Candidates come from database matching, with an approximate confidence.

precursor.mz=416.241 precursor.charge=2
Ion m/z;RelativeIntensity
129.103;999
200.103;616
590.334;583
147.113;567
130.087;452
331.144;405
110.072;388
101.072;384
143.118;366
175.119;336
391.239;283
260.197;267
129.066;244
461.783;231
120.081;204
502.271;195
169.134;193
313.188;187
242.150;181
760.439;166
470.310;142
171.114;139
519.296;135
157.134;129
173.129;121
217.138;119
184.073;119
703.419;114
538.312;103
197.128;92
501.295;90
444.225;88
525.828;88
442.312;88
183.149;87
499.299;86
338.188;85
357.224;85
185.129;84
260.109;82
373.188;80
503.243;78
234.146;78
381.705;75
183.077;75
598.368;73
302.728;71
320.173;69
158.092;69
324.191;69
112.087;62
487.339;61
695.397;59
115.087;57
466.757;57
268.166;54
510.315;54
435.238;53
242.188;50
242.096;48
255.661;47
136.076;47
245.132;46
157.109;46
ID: AGLAQMLK, 99%
Modifications: none
Calculated monoisotopic mass: 830.4684 Da
Explained intensity: 50%
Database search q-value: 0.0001
From protein: Probable pyridoxal 5'-phosphate synthase subunit pdx-1 (pdx-1, Q9C1K6)
Protein positions: 17-24
Order not shown by the fragments: none
Labelled peaks: 129.10 -> y1-H2O, 590.33 -> y5, 147.11 -> y1, 130.09 -> y1-NH3, 331.14 -> int(AQM), 101.07 -> a2, 391.24 -> y3, 260.20 -> y2, 129.07 -> b2, 502.27 -> y4-NH3, 313.19 -> b4, 242.15 -> b3, 760.44 -> y7, 519.30 -> y4, 703.42 -> y6, 444.23 -> int(LAQM), 373.19 -> int(QML), 242.19 -> y2-H2O

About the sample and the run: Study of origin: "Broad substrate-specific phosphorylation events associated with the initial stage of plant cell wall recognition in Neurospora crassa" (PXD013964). Taxon: Neurospora crassa. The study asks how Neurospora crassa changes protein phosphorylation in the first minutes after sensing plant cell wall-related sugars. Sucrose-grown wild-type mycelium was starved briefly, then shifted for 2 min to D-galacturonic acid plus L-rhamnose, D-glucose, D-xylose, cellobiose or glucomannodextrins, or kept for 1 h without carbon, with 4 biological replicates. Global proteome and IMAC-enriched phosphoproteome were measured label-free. Recorded for this sample: strain: FGSC 2489; genotype: wild type; medium: Vogel's salts, pre-grown on 2% sucrose; treatment: D-xylose; dose: 2 mM; time: 2 minute; extract: IMAC phosphopeptide enrichment. Proteins were digested with trypsin. Tandem mass spectra were obtained on Q Exactive.